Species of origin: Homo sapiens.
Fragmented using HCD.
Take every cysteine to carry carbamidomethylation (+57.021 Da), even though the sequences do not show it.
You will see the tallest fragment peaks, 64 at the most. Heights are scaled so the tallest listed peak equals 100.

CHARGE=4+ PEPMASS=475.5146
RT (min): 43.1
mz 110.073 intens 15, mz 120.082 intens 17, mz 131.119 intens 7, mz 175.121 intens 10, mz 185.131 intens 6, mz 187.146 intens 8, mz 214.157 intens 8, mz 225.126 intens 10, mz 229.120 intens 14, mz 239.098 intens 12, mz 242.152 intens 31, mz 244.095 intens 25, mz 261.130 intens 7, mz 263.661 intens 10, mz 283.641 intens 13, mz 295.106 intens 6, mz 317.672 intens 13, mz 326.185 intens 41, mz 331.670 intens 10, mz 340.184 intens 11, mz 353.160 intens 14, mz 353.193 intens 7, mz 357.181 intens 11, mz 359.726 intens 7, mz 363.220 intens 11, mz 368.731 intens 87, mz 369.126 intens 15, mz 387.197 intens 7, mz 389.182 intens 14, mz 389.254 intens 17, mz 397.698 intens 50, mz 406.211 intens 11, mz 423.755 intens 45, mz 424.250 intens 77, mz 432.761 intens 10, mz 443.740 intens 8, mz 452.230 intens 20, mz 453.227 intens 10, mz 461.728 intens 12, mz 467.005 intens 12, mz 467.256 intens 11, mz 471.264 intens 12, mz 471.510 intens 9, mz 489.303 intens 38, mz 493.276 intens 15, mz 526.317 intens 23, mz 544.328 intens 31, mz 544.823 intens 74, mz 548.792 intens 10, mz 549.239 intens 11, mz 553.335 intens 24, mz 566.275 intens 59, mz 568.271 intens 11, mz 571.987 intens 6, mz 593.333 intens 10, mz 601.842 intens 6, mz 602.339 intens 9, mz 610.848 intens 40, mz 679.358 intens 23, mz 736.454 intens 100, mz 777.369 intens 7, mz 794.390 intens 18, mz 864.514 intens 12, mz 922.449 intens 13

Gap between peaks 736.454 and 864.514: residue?
The two peaks differ by 128.060; this matches glutamine (Q), residue mass 128.059.

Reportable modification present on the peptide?
No, nothing to report.

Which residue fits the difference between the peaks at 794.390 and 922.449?
Difference 128.059, in line with glutamine (Q) (residue mass 128.059).

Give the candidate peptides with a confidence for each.
SQHVNLDQLQPLHTLR (0.99)

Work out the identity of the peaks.
ion	m/z
imm. H	110.073
y1	175.121
internal-QL-CO	214.157
internal-LD	229.120
internal-QL	242.152
internal-DQ	244.095
y4++	263.661
b5++	283.641
b6-NH3++	331.670
b6++	340.184
b3	353.160
internal-LDQ	357.181
y6-H2O++	359.726
y6++	368.731
b7-NH3++	389.182
y3	389.254
b7++	397.698
y7-H2O++	423.755
y7-NH3++	424.250
y7++	432.761
b4	452.230
b8++	461.728
p-NH3++++	471.264
p-NH3++++ 13C	471.510
y8++	489.303
y4	526.317
y9-H2O++	544.328
y9-NH3++	544.823
y9++	553.335
b5	566.275
y10-H2O++	601.842
y10-NH3++	602.339
y10++	610.848
b6	679.358
y6	736.454
b7-NH3	777.369
b7	794.390
y7	864.514
b8	922.449

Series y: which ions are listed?
y1, y3, y4, y6, y7, y8, y9 and y10.

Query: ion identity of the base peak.
m/z 736.454 is labelled y6, which refers to the last 6 residues (PLHTLR), charge 1+.

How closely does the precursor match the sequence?
The calculated m/z equals 475.5103; accordingly, the error equals +9.0 ppm.

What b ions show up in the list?
b3, b4, b5, b6, b7 and b8.